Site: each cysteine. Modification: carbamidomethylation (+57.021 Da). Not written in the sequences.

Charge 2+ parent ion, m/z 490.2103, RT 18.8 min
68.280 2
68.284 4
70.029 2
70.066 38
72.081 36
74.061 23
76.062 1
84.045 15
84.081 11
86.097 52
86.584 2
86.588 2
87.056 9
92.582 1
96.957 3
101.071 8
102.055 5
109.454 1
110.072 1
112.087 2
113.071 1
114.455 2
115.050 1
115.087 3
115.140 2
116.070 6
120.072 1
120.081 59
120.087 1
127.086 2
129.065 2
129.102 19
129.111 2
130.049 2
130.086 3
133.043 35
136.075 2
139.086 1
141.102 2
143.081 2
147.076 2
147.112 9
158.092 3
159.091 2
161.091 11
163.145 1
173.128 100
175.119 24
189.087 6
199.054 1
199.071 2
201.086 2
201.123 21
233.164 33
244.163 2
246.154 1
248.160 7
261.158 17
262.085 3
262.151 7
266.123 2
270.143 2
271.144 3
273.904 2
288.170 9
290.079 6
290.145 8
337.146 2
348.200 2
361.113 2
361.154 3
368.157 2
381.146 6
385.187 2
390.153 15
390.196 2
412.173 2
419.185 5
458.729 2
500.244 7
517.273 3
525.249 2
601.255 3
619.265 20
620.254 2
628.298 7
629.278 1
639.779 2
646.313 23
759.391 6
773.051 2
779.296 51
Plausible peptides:
1. SLCEAEDR, good
Modifications: only the fixed ones; Elemental formula: C37H62N12O17S; Precursor mass error: -1.6 ppm; Share of listed intensity explained: 45%; Bond coverage: 5 of 7; Peptide ends: one end was not made by the enzyme
Labelled peaks: 175.119 [y1]; 290.145 [y2]; 419.185 [y3]; 619.265 [y5]; 779.296 [y6]; 390.153 [y6++]; 201.123 [b2]; 361.154 [b3]; 158.092 [y1-NH3]; 601.255 [y5-H2O]; 381.146 [y6-H2O++]; 173.128 [a2]; 84.045 [imm. E-H2O]; 86.097 [imm. L/I]; 102.055 [imm. E]; 112.087 [imm. R-NH3]; 133.043 [imm. C(cam)]

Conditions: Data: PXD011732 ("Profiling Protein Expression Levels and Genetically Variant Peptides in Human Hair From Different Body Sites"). Organism of origin: Homo sapiens. Proteolytic enzyme: trypsin. Spectra from Q Exactive, fragmentation method HCD.